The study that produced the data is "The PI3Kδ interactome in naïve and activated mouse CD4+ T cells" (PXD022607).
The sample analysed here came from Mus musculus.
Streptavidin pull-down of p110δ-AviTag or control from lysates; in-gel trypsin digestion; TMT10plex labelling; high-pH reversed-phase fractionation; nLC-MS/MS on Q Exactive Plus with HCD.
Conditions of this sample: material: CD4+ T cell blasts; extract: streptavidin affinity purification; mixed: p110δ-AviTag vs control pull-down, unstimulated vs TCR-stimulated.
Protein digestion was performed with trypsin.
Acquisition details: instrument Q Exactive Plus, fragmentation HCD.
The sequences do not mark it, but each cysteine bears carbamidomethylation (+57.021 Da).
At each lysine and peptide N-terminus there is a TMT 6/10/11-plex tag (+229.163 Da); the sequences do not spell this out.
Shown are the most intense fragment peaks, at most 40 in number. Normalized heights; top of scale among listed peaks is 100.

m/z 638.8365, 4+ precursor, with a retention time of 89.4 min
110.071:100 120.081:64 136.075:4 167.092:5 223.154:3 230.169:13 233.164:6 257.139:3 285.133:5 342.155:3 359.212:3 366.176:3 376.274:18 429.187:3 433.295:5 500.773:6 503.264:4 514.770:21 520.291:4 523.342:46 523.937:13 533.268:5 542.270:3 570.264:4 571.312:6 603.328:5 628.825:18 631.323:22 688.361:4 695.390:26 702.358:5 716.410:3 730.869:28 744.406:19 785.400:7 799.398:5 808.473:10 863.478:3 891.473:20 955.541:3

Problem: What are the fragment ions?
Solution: 376.27 y1 +K, 523.34 y2 +F, 695.39 y4 +GN[+0.9840], 808.47 y5 +L, 955.54 y6 +F, 359.21 b1 +E, 503.26 b3 +SG, 631.32 b4 +Q, 744.41 b5 +L, 891.47 b6 +F, 514.77 b7²⁺ +H, 571.31 b8²⁺ +I, 628.83 b9²⁺ +D, 702.36 b10²⁺ +F, 730.87 b11²⁺ +G, 799.40 b12²⁺ +H, 533.27 b12³⁺, 603.33 a4, 716.41 a5, 863.48 a6, 257.14 FH-CO internal, 285.13 FH internal, 342.16 FGH internal, 366.18 HID internal, 110.07 imm. H, 120.08 imm. F, 230.17 cleaved tag

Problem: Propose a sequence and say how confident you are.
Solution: ESGQLFHIDFGHFLGN[+0.9840]FK
How sure: firm
Lower-ranked matches: none close

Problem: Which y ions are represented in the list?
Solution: y1, y2, y4, y5 and y6.